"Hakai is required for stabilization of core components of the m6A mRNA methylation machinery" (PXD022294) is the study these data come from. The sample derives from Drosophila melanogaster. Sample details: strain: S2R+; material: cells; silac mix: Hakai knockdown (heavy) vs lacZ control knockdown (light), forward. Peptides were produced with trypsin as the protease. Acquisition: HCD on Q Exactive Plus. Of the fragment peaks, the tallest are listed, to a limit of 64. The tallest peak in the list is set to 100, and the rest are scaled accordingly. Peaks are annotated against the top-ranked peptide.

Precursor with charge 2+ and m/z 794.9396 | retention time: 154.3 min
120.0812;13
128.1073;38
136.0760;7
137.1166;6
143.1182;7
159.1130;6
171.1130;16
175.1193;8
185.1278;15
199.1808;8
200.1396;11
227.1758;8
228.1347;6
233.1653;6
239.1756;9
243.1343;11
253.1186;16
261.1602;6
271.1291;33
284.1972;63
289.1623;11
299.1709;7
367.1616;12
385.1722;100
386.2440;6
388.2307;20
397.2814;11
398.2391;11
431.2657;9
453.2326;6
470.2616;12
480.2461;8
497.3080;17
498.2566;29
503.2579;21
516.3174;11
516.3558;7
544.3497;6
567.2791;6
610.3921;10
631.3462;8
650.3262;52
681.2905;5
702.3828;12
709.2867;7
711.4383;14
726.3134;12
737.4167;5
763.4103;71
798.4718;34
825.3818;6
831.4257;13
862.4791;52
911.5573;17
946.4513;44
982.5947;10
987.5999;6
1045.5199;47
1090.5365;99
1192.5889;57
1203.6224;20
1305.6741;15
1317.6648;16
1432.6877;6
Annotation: y(1) +R[+10.0083] at 185.1278; y(4) +AFL at 516.3174; y(5) +D at 631.3462; y(6) +A at 702.3828; y(7) +E at 831.4257; y(8) +D at 946.4513; y(9) +V at 1045.5199; y(10) +F at 1192.5889; y(11) +L at 1305.6741; b(2) +GL at 171.1130; b(3) +L at 284.1972; b(4) +L at 397.2814; b(5) +F at 544.3497; a(2) at 143.1182; a(5) at 516.3558; F immonium at 120.0812
Putative peptide: GLLLFVDEADAFLR[+10.0083]
Certainty: high, 99%
Formula: C68[13C]6H115N13[15N]4O21
Calculated monoisotopic mass: 1587.8536 Da
Mass error: +6.9 ppm
Matched intensity: 28%
Source protein: ATPase family AAA domain-containing protein 3A homolog (bor, Q9VEX6)
Residues: 411-424
Organism: Drosophila melanogaster
Stretches of unproven order: G1-L2, A11-L13